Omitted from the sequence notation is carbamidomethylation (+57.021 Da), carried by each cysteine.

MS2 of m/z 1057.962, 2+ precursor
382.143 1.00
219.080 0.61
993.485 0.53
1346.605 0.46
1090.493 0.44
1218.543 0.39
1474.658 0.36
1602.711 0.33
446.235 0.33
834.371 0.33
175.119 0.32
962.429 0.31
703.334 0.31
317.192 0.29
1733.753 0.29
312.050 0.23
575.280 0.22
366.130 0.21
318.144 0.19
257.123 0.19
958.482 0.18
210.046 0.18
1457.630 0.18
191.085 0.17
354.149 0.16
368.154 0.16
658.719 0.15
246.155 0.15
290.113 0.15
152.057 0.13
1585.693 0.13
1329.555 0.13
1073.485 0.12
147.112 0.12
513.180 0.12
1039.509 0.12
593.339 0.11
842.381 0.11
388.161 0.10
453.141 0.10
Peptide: M[Oxidation]AYMQQQQQQMQEEAAR
Est. probability: 99%
Modified residues: oxidation on M1
Elemental formula: C84H135N27O31S3
Theoretical neutral mass: 2113.8979 Da
Residues whose order the peaks leave open: M1-A2
Labelled peaks:
y1: 175.119
a2: 191.085
b2: 219.080
y2: 246.155
internal-QQ: 257.123
y3: 317.192
b3-CH4SO: 318.144
a3: 354.149
b3: 382.143
internal-MQQ: 388.161
y4: 446.235
b4: 513.180
y5: 575.280
y6: 703.334
y7: 834.371
y8: 962.429
y9-NH3: 1073.485
y9: 1090.493
y10: 1218.543
y11: 1346.605
y12-NH3: 1457.630
y12: 1474.658
y13-NH3: 1585.693
y13: 1602.711
y14: 1733.753

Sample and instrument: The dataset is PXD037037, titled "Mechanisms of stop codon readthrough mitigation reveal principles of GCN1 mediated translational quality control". Organisms in this study: Caenorhabditis elegans and Homo sapiens. For digestion, trypsin was used. Data were collected with HCD fragmentation on Q Exactive HF.